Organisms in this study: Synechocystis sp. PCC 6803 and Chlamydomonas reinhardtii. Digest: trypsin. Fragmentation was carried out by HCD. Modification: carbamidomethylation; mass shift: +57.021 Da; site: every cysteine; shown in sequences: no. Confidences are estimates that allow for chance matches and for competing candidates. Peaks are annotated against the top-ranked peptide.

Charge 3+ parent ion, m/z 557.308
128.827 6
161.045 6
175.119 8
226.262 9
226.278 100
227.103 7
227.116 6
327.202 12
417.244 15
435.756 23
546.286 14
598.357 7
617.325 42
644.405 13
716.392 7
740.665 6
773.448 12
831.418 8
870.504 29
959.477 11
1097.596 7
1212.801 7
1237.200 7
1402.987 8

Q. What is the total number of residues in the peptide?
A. 17 residues in total.

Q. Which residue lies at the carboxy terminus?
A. K, that is, lysine.

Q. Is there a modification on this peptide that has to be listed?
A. Negative.

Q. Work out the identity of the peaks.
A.
  327.20 b3
  417.24 y4
  546.29 y5
  598.36 b6
  617.33 y6
  716.39 y7
  831.42 y8
  959.48 y10

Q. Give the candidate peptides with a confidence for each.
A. VLNVTALGADVAEAQAK
Certainty: high

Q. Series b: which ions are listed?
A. b3 and b6.

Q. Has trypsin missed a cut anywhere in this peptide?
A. No, none.

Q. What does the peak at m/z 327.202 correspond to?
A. At m/z 327.202: b3, corresponding to the first 3 residues (VLN), charge 1+.

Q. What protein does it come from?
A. phosphoribosylamine--glycine ligase (CHLRE_18g749497v5, A0A2K3CNK2, Chlamydomonas reinhardtii), residues 413 to 429 (shared; other genes: 1).